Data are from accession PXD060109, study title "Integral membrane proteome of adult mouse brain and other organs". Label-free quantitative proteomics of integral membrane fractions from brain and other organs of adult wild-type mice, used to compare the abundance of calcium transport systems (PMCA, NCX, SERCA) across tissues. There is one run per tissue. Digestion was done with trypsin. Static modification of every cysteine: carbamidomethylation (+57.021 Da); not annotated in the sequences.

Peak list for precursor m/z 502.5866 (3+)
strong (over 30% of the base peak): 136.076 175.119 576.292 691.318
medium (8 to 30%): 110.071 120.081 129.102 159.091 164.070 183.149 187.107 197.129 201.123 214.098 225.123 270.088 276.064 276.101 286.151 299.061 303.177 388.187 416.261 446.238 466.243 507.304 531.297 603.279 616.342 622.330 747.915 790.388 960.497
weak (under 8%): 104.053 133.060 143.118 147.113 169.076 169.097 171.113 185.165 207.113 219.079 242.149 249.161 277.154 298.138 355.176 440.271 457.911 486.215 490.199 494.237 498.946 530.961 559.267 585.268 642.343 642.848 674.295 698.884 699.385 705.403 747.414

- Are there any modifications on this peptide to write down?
  No modifications to list.

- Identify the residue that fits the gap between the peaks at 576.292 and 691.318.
  Gap: 115.026 | Match: aspartate (D) | Residue mass: 115.027

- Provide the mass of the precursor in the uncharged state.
  1504.738 Da, found by subtracting 1.00728 from the m/z and multiplying the difference by 3.

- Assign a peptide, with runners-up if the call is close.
    VDISMGLVDCIQR (99%)

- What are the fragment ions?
  104.05 is imm M; 175.12 is y1; 187.11 is a2; 276.10 is int. SMG; 286.15 is y2-NH3; 303.18 is y2; 416.26 is y3; 559.27 is y4-NH3; 576.29 is y4; 585.27 is b6-H2O; 603.28 is b6; 674.30 is y5-NH3; 691.32 is y5; 790.39 is y6; 960.50 is y8